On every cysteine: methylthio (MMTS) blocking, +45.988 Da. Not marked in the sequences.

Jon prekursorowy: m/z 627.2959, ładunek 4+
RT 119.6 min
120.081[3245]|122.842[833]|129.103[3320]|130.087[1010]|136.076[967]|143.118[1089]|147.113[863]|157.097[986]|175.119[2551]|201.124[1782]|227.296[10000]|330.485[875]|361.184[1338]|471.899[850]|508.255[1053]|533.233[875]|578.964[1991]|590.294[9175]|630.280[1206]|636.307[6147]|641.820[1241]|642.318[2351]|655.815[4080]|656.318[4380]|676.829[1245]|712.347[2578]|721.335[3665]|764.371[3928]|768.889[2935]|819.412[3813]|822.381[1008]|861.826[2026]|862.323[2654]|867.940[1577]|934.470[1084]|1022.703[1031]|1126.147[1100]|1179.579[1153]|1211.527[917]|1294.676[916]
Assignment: HLDTLHEYLGMMMAVQGAFADR, probable
Modifications: none
Elemental formula: C109H168N30O32S3
Monoisotopic mass: 2505.1603 Da
Precursor mass error: -2.3 ppm
Bond coverage: 10 of 21
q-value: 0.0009
Protein: Sorting nexin 2A (SNX2A, Q8L5Z7)
Protein positions: 442-463
Taxon: Arabidopsis thaliana
Neutral mass: 2505.154 Da
Marked peaks:
120.081: imm(F)
136.076: imm(Y)
175.119: y1+
361.184: y3+
508.255: y4+
590.294: b10++
636.307: y6+
655.815: b11++
656.318: b11++ iso1
721.335: b12++
764.371: y7+
822.381: b14++
934.470: y9+
1179.579: b10+

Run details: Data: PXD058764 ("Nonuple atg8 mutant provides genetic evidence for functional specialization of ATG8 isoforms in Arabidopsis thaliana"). The sample comes from Arabidopsis thaliana. Sample details: strain: Col-0; material: seedlings, 7-day-old; extract: streptavidin pull-down of biotinylated proteins, on-bead trypsin digest. Digested with trypsin. Recorded with HCD fragmentation (instrument: Orbitrap Exploris 480).